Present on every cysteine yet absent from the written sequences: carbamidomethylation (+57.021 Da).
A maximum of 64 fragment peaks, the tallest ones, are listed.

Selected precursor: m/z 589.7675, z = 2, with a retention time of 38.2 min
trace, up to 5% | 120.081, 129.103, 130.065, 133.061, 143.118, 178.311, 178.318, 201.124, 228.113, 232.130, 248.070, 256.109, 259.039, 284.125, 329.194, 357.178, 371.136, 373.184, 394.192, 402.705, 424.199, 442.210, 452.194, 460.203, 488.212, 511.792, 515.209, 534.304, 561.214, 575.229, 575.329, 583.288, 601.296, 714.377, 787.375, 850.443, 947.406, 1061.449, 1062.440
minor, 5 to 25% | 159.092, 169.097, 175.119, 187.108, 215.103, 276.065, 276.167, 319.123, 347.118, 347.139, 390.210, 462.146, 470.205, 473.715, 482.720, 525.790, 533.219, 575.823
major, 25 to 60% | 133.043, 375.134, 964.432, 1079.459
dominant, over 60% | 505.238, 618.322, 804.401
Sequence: VDCWIDNTR (secure)
Chemical formula: C49H75N15O17S | Monoisotopic mass: 1177.5186 Da | Error: +1.6 ppm | Matched intensity: 85% | Cleavages seen: 8 of 8 | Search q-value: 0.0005 | Protein match: Phosphatidylcholine-sterol acyltransferase (LCAT, P04180) | Taxon: Homo sapiens | Neutral mass: 1177.520 Da
Fragment ions: 133.043 -> Imm-C(cam), 159.092 -> Imm-W, 175.119 -> y1, 187.108 -> a2, 215.103 -> b2, 248.070 -> int(DC-CO), 276.065 -> int(DC), 276.167 -> y2, 319.123 -> int(CW-CO), 347.118 -> int(CW), 347.139 -> a3, 373.184 -> y3-NH3, 375.134 -> b3, 390.210 -> y3, 394.192 -> y6-NH3++, 402.705 -> y6++, 460.203 -> int(CWI), 462.146 -> int(DCW), 473.715 -> y7-H2O++, 482.720 -> y7++, 488.212 -> y4-NH3, 505.238 -> y4, 533.219 -> a4, 561.214 -> b4, 575.229 -> int(DCWI), 601.296 -> y5-NH3, 618.322 -> y5, 787.375 -> y6-NH3, 804.401 -> y6, 947.406 -> y7-NH3, 964.432 -> y7, 1061.449 -> y8-H2O, 1062.440 -> y8-NH3, 1079.459 -> y8

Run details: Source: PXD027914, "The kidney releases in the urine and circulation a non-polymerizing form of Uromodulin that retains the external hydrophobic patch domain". The biological source of the sample is Homo sapiens. Sample conditions: method: Orbitrap Fusion Lumos, trypsin digest, EThcD. The proteins were cleaved with trypsin. Fragmentation method: HCD.